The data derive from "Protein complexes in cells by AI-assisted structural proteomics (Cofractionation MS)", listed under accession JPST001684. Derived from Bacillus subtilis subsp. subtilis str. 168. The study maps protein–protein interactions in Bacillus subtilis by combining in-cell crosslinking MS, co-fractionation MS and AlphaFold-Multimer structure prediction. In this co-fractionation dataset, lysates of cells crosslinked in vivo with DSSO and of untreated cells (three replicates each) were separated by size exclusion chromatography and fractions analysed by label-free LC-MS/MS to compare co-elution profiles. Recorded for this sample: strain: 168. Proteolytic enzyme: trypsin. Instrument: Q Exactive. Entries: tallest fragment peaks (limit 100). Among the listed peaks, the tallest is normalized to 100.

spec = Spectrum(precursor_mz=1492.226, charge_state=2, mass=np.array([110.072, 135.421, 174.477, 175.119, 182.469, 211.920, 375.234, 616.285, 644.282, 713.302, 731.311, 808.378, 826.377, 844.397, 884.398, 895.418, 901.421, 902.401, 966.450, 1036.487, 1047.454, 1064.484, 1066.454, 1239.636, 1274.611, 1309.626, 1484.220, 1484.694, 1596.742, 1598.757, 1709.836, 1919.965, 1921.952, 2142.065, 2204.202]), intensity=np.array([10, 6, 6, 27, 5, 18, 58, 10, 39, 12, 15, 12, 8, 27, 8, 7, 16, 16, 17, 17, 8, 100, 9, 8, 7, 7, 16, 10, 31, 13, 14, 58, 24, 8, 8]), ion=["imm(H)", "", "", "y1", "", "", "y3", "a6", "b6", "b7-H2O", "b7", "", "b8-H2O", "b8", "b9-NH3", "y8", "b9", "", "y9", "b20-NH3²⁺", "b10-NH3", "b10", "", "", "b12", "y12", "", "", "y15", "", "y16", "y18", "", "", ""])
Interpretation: ATYGNHSLGYPILGTEETLASFNGDSLR, 90%
Elemental formula: C131H199N35O45
Monoisotopic mass: 2982.4359 Da
Intensity explained: 76%
Cleavages seen: 12 of 27
Protein: Uncharacterized zinc protease YmxG (ymxG, Q04805)
Residues: 145-172
Species: Bacillus subtilis
Measured neutral mass: 2982.437 Da
Order taken from the database: A1-H6, P11-I12, G14-E16, E17-L19, S21-D25, S26-L27